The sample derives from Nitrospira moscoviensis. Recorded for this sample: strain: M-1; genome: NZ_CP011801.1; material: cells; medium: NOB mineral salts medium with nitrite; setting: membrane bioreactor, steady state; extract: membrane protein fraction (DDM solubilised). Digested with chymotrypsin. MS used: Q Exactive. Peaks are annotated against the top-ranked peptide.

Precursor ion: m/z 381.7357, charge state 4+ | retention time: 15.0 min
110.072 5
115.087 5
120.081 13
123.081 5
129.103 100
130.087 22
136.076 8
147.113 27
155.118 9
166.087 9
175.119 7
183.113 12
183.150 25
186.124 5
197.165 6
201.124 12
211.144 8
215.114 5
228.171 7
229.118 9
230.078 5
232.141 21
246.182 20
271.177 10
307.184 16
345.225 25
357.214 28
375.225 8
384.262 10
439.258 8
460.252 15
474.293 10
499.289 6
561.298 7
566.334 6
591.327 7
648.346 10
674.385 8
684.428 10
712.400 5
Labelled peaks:
y1-H2O 129.103
y1-NH3 130.087
y1 147.113
b2-NH3 183.113
y2-H2O 228.171
y2 246.182
b3 271.177
y3-H2O 357.214
y3 375.225
b4 384.262
internal-PIVE 439.258
y4 474.293
b5 499.289
y6 684.428
b7 712.400
Best hit: KAAIDNVKPIVEVK
Chance of being right: 0.99
Alternative assignments: none found
Modified residues: none
Error: +3.5 ppm
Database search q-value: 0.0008
Source protein: Small ribosomal subunit protein uS7 (rpsG, A0A0K2G9L3)
Taxon: Nitrospira moscoviensis
Termini: one end was not made by the enzyme
Stretches of unproven order: K1-A3, N6-V7, P9-I10